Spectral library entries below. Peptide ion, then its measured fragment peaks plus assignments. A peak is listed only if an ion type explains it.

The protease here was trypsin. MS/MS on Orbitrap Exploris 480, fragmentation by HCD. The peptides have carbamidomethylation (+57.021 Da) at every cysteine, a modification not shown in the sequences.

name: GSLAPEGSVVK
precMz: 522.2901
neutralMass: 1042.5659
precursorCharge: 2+
x: [127.051, 129.102, 130.086, 141.103, 145.061, 147.113, 157.134, 159.076, 169.097, 173.129, 185.129, 187.072, 199.108, 201.123, 227.102, 230.150, 240.134, 244.131, 246.182, 258.145, 284.124, 301.186, 311.172, 329.183, 343.201, 345.252, 355.159, 358.203, 371.157, 393.724, 432.284, 470.224, 489.304, 513.281, 569.292, 600.340, 618.347, 697.387, 715.399, 786.434, 899.523]
I: [3, 5, 4, 1, 3, 10, 4, 5, 1, 3, 3, 4, 3, 2, 8, 2, 82, 2, 5, 31, 9, 5, 3, 5, 2, 3, 2, 37, 9, 2, 2, 14, 14, 2, 9, 2, 11, 5, 100, 24, 2]
ion: ["b2-18", "y1-18", "y1-17", "internal AP-28", "b2", "y1", "internal LA-28", "internal EG-28", "internal AP", "internal SL-28", "internal LA", "internal EG", "internal PE-28", "internal SL", "internal PE", "a3", "b3-18", "internal GSV", "y2", "b3", "internal PEG", "a4", "b4-18", "b4", "internal GSVV", "y3", "internal APEG", "y7^2", "internal PEGS", "y8^2", "y4", "internal PEGSV", "y5", "precursor-18^2", "internal PEGSVV", "y6-18", "y6", "y7-18", "y7", "y8", "y9"]
Confidence: 99%

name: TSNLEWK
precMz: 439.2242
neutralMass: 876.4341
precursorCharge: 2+
x: [129.103, 130.086, 147.113, 159.092, 161.092, 171.078, 189.088, 200.141, 202.083, 228.134, 243.135, 285.120, 316.169, 333.192, 357.179, 416.213, 444.220, 462.235, 575.316, 672.334, 689.362, 776.393]
I: [26, 21, 31, 25, 95, 5, 37, 13, 13, 16, 6, 5, 9, 100, 17, 9, 37, 19, 28, 18, 44, 47]
ion: ["y1-18", "y1-17", "y1", "W immonium", "a2", "b2-18", "b2", "internal NL-28", "internal SN", "internal NL", "internal LE", "b3-18", "y2-17", "y2", "internal NLE", "b4", "y3-18", "y3", "y4", "y5-17", "y5", "y6"]
Confidence: 99%

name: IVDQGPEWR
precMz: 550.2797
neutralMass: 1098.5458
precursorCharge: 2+
x: [158.092, 175.119, 185.165, 187.108, 213.159, 215.103, 227.101, 244.091, 284.122, 301.112, 328.186, 344.169, 361.198, 377.681, 587.294, 627.283, 644.315, 754.356, 755.344, 772.374, 870.370, 887.400, 969.445, 986.469]
I: [5, 60, 71, 2, 24, 2, 2, 5, 2, 3, 7, 3, 17, 3, 15, 3, 39, 5, 15, 35, 6, 100, 2, 22]
ion: ["y1-17", "y1", "a2", "internal VD-28", "b2", "internal VD", "internal PE", "internal DQ", "internal GPE", "internal DQG", "b3", "y2-17", "y2", "y6-18^2", "y4", "y5-17", "y5", "y6-18", "y6-17", "y6", "y7-17", "y7", "y8-17", "y8"]
Confidence: 99%

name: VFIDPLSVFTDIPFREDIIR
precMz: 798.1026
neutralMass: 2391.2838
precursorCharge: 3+
x: [120.081, 175.119, 183.150, 187.108, 201.123, 211.144, 219.149, 229.118, 247.144, 376.188, 401.288, 579.835, 761.405, 810.941, 811.439, 854.459, 910.999, 959.525, 1017.041, 1028.549, 1073.589, 1158.661]
I: [60, 20, 11, 7, 8, 6, 57, 11, 40, 6, 13, 31, 14, 7, 9, 24, 12, 100, 23, 8, 18, 6]
ion: ["F immonium", "y1", "internal PL-28", "internal SV", "internal LS", "internal PL", "a2", "internal ID", "b2", "internal FID", "y3", "y9^2", "y12^2", "y13^2", "y13^2 iso1", "y14^2", "y15^2", "y16^2", "y17^2", "y8-17", "y18^2", "y9"]
Confidence: 99%